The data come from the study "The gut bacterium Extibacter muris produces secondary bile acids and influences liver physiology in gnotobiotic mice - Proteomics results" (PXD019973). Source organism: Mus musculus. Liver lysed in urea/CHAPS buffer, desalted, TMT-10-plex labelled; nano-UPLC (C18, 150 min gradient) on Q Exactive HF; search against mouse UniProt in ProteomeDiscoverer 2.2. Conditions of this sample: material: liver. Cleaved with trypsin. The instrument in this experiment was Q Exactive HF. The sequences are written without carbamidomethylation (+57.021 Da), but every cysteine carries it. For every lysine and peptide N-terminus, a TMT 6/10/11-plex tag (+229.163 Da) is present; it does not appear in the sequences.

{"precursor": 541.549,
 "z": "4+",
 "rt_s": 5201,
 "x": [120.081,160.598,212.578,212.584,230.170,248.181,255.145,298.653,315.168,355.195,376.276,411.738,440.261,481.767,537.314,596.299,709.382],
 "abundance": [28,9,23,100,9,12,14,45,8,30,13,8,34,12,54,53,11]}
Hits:
1. DNHLLGTFDLTGIPPAPR (prob. 90%)
Elemental formula: C95[13C]4H156N25[15N]O28
Monoisotopic mass: 2162.1687 Da
Intensity explained: 64%
Cleavages seen: 5 of 17
Source protein: Endoplasmic reticulum chaperone BiP (Hspa5, P20029)
Residues: 476-493
Organism: Mus musculus
Neutral mass: 2162.167 Da
Explained peaks:
y5 537.31
b3 596.30
b3 2+ 298.65
y4 440.26
b4 2+ 355.20
imm F 120.08
y2-NH3 255.15
b7-H2O 2+ 481.77
b4 709.38
tag ion 230.17
b5 2+ 411.74